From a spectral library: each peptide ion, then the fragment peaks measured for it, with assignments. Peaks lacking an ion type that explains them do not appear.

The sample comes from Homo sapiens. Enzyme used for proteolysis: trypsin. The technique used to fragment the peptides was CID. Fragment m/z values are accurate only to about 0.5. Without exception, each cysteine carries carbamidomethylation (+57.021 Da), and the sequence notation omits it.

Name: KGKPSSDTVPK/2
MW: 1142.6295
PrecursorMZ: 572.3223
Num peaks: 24
186.05 4 b2
226.11 12 y2-18
244.10 40 y2
314.20 11 b3
415.84 3 y8^2
444.29 21 y4
445.33 4 y4 13C
479.77 6 y9^2
498.34 1 b5
508.37 15 y10^2
563.55 38 precursor-18^2
700.40 33 b7
701.40 8 b7 13C
715.43 3 y7-18
733.32 2 y7
801.53 2 b8
830.44 56 y8
831.42 17 y8 13C
882.58 9 b9-18
900.50 100 b9
901.50 38 b9 13C
958.60 2 y9
1015.63 15 y10
1016.65 6 y10 13C
Confidence: 0.99

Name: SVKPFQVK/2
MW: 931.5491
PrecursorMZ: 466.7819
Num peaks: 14
159.13 7 a2
187.07 3 b2
315.31 3 b3
373.80 80 y6^2
423.38 3 y7^2
457.88 20 precursor-18^2
618.36 100 y5
619.31 28 y5 13C
687.32 5 b6
688.39 2 b6 13C
746.52 26 y6
747.47 13 y6 13C
786.52 6 b7
787.49 2 b7 13C
Confidence: 0.99

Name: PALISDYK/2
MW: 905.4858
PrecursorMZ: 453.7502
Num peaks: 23
141.04 5 a2
169.05 17 b2
282.13 14 b3
292.25 7 y2-18
310.16 100 y2
367.24 8 a4
395.25 17 b4
407.16 3 y3-18
408.18 8 y3-17
425.35 10 y3
426.42 3 y3 13C
512.26 23 y4
513.33 4 y4 13C
579.34 12 b6-18
580.36 4 b6-18 13C
597.35 82 b6
598.36 17 b6 13C
625.34 29 y5
626.36 8 y5 13C
738.41 55 y6
739.41 18 y6 13C
809.54 16 y7
810.47 5 y7 13C
Confidence: 0.99